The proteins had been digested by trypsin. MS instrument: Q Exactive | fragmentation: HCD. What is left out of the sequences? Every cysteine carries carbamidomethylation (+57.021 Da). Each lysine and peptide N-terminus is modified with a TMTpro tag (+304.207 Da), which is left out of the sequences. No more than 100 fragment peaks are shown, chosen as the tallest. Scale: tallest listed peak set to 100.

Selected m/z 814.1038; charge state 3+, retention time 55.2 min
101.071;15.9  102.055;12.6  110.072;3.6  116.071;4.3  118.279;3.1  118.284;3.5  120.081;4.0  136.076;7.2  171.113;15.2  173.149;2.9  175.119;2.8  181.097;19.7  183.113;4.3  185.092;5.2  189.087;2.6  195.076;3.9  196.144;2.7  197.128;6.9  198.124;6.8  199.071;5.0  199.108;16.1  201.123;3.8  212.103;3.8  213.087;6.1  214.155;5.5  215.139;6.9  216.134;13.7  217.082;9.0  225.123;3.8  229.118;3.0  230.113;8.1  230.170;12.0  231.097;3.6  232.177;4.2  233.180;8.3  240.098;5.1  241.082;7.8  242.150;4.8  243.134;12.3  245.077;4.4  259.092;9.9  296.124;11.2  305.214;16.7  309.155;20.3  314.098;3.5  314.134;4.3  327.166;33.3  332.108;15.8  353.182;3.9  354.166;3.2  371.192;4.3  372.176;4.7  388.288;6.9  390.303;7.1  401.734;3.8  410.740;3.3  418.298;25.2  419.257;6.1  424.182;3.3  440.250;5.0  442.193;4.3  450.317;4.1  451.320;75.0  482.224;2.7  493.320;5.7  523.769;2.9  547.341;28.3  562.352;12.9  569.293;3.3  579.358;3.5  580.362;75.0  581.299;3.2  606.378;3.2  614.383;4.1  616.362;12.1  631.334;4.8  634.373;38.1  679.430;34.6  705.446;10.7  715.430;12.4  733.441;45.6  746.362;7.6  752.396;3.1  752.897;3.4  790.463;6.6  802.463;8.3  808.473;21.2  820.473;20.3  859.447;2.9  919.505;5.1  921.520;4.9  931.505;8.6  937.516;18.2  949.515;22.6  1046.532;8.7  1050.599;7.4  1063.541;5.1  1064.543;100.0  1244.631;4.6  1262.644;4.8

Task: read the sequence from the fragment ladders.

The precursor appears at m/z 814.1038 with charge 3+; its neutral mass is 2439.290 Da.

y ladder, read from the C-terminal end, beginning with water plus a proton (19.018):
y1 451.320: +432.302 = K(+304.21)
y2 580.362: +129.042 = E
y3 679.430: +99.068 = V
y4 808.473: +129.043 = E
y5 937.516: +129.043 = E
y6 1050.599: +113.083 = L/I
Last y ion to whole peptide (MH+): 1389.70 = a gap, not read here

The b series goes from the N-terminus, and its starting value is a proton (1.007):
b1 418.298: +417.291 = L/I with the terminal +304.21
b2 547.341: +129.043 = E
b3 634.373: +87.032 = S
b4 733.441: +99.068 = V
b5 820.473: +87.032 = S
b6 949.515: +129.042 = E
b7 1064.543: +115.028 = D
b9 1262.644: +198.101 = a gap (could be P + T, in either order)

b 1262.644 plus y 1050.599 differs from the neutral mass plus two protons by 128.06 = Q

Putting the steps together: LESVSED(198.101 Da)QLEEVEK. This is not a full sequence. I and L are not distinguished.

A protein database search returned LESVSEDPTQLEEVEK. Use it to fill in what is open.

198.101 = PT (calculated 198.100)
Peptide mass: 2439.288 Da (calculated).

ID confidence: firm, 99%
Marked peaks: y1 = 451.320, y2 = 580.362, y3 = 679.430, y4 = 808.473, y5 = 937.516, y6 = 1050.599, b1 = 418.298, b2 = 547.341, b3 = 634.373, b4 = 733.441, b5 = 820.473, b6 = 949.515, b7 = 1064.543, b9 = 1262.644, y2-H2O = 562.352, y4-H2O = 790.463, y5-H2O = 919.505, b3-H2O = 616.362, b4-H2O = 715.430, b5-H2O = 802.463, b6-H2O = 931.505, b7-H2O = 1046.532, b9-H2O = 1244.631, a1 = 390.303, a3 = 606.378, a4 = 705.446, a6 = 921.520, PT-CO internal = 171.113, PT-H2O internal = 181.097, DP-CO internal = 185.092, ES-CO internal = 189.087, ES-H2O internal = 199.071, PT internal = 199.108, EV-CO internal = 201.123, TQ-H2O internal = 212.103, DP internal = 213.087, QL-CO internal = 214.155, LE-CO internal = 215.139, ES internal = 217.082, LE-H2O internal = 225.123, EV internal = 229.118, TQ internal = 230.113, EE-CO internal = 231.097, EE-H2O internal = 241.082, QL internal = 242.150, LE internal = 243.134, ED internal = 245.077, EE internal = 259.092, DPT-H2O internal = 296.124, PTQ-H2O internal = 309.155, SED-H2O internal = 314.098, DPT internal = 314.134, PTQ internal = 327.166, SED internal = 332.108, QLE-H2O internal = 353.182, LEE-H2O internal = 354.166, QLE internal = 371.192, LEE internal = 372.176, PTQL internal = 440.250, DPTQ internal = 442.193, PTQLE internal = 569.293, imm Q = 101.071, imm E = 102.055, intact tag = 305.214